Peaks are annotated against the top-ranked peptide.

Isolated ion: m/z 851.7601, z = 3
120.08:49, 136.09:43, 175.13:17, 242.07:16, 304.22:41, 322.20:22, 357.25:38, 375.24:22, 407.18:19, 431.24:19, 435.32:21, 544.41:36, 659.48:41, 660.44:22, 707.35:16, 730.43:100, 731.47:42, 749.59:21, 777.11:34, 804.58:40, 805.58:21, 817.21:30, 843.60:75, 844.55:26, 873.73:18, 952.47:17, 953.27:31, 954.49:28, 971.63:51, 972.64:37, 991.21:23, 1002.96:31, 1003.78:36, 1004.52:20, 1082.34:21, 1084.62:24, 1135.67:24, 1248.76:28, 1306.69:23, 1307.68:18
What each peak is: 175.13 is y1; 431.24 is y3; 544.41 is y4; 659.48 is y5; 730.43 is y6; 843.60 is y7; 971.63 is y8; 1084.62 is y9; 777.11 is y13^2; 991.21 is y17^2; 1248.76 is y22^2; 304.22 is b3; 375.24 is b4; 1306.69 is b13; 357.25 is b4-18; 120.08 is imm F; 136.09 is imm Y; 660.44 is y5 13C; 731.47 is y6 13C; 844.55 is y7 13C; 972.64 is y8 13C; 1307.68 is b13 13C
Peptide: GVFAPTPEDSSAFYIQLADLQQR (99%)
Modifications: none; Calculated monoisotopic mass: 2552.2547 Da; Precursor error: +1.5 ppm; Backbone bonds with an ion: 14 of 22; Source protein: Myosin head (Motor domain) domain-containing protein (TGME49_291020, S8F3J9); Protein positions: 206-228; Protein's organism: Toxoplasma gondii

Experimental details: The specimen is from Toxoplasma gondii. Proteins were subjected to digestion with trypsin. Recorded on Orbitrap Eclipse. Expect fragment mass errors of up to 0.5 m/z.